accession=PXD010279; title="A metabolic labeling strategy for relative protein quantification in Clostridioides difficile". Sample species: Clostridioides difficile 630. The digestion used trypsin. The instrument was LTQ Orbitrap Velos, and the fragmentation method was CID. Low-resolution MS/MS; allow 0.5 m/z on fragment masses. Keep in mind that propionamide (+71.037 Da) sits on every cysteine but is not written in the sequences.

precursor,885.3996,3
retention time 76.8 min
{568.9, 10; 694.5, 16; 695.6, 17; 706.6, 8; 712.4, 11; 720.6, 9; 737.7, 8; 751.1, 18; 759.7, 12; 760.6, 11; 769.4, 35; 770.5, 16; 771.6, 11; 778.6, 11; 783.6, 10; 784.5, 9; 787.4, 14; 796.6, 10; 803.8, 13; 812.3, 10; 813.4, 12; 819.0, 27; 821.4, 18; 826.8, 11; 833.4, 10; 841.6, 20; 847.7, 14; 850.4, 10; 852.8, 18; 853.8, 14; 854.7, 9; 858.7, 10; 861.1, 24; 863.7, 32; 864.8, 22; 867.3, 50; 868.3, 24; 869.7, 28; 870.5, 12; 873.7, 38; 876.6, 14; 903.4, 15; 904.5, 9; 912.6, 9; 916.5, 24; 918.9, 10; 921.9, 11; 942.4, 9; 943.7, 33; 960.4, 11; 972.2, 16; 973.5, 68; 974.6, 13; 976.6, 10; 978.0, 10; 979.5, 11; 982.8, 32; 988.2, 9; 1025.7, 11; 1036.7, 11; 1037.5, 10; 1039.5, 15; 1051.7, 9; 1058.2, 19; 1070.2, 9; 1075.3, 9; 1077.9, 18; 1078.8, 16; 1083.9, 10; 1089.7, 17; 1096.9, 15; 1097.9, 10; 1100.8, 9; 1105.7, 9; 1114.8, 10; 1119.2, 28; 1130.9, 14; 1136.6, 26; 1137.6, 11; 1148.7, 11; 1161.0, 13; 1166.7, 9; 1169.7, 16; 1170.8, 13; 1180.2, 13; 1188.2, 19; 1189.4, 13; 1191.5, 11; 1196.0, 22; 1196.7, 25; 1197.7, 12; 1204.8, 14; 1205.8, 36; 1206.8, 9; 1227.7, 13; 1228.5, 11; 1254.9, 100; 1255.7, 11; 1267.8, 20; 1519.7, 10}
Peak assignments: [(712.4, "y6"), (769.4, "y7 +G"), (916.5, "y8 +F"), (973.5, "y9 +G"), (1136.6, "y10 +Y"), (783.6, "y14²⁺"), (978.0, "y17²⁺ +LFE"), (813.4, "b8"), (960.4, "b9 +F"), (695.6, "b13²⁺"), (841.6, "b15²⁺ +EY"), (943.7, "b17²⁺ +GF"), (972.2, "b18²⁺ +G"), (1119.2, "b20²⁺ +MY"), (1169.7, "b21²⁺ +T"), (1254.9, "b23²⁺ +AV"), (770.5, "y7+i"), (974.6, "y9+i"), (1137.6, "y10+i")]
Peptide candidates:
1. GPSWANSLFEDNAEYGFGMYTAVK | very high
Monoisotopic mass: 2653.1795 Da; Matched intensity: 29%; Source protein: Pyruvate:ferredoxin oxidoreductase (pfo, Q183B6); Precursor neutral mass: 2653.177 Da; Residues whose order the peaks leave open: G1-S7, D11-A13, M19-Y20, A22-V23